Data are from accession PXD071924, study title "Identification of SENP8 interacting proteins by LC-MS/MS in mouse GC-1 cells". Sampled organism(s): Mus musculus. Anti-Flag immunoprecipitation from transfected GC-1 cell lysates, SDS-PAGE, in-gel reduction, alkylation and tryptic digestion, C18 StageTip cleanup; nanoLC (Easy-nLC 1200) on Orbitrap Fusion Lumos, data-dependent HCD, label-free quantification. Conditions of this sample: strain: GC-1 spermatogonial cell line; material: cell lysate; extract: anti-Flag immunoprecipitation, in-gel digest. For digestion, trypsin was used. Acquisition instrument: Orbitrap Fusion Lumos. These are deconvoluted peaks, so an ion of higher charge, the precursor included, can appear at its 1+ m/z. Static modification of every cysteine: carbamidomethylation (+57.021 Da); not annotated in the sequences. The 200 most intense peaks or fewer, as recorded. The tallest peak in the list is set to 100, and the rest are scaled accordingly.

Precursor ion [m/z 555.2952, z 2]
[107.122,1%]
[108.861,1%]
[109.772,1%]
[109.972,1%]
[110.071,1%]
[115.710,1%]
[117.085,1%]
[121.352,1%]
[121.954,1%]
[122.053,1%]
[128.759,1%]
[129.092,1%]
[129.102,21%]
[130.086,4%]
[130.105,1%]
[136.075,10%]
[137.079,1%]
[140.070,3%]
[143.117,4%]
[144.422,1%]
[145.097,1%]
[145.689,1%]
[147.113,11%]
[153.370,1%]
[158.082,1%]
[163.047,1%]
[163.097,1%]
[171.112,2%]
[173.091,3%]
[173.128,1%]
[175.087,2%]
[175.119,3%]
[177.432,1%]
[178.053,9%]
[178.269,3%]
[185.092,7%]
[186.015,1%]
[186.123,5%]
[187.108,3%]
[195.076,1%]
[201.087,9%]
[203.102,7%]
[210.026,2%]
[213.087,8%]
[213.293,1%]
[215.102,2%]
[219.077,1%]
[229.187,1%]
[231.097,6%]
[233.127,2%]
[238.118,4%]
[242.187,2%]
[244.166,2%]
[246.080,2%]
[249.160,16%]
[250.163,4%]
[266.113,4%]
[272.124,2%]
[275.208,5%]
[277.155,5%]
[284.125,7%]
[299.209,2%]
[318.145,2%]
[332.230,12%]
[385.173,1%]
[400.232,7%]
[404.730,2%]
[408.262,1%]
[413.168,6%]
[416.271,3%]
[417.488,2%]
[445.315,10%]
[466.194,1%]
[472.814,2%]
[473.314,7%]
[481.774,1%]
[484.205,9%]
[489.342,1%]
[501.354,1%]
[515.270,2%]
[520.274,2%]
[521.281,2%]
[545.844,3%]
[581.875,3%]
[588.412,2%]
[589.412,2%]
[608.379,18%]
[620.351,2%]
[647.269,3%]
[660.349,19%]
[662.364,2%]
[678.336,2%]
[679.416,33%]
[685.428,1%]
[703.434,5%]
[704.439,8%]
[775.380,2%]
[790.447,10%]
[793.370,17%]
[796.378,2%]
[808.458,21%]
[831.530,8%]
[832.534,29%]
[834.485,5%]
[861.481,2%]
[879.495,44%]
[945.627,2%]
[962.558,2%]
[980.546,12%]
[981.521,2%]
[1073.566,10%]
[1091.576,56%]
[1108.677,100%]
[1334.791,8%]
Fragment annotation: 147.113 [y1 +K]; 275.208 [y2 +K]; 332.230 [y3 +G]; 445.315 [y4 +L]; 608.379 [y5 +Y]; 679.416 [y6 +A]; 808.458 [y7 +E]; 404.730 [y7++]; 879.495 [y8 +A]; 980.546 [y9 +T]; 231.097 [b2 +ET]; 129.102 [y1-H2O]; 130.086 [y1-NH3]; 790.447 [y7-H2O]; 861.481 [y8-H2O]; 481.774 [y9-H2O++]; 213.087 [b2-H2O]; 284.125 [b3-H2O]; 413.168 [b4-H2O]; 484.205 [b5-H2O]; 647.269 [b6-H2O]; 203.102 [a2]; 272.124 [int. AEA]; 299.209 [int. LGK]; 136.075 [immonium Y]; 130.105 [y1-H2O M+1]; 137.079 [immonium Y M+1]
Candidate: ETAEAYLGKK (very strong)
Share of listed intensity explained: 37%; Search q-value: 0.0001; Protein: Endoplasmic reticulum chaperone BiP (Hspa5, P20029); Position in protein: 156-165; Taxon: Mus musculus; Stretches of unproven order: none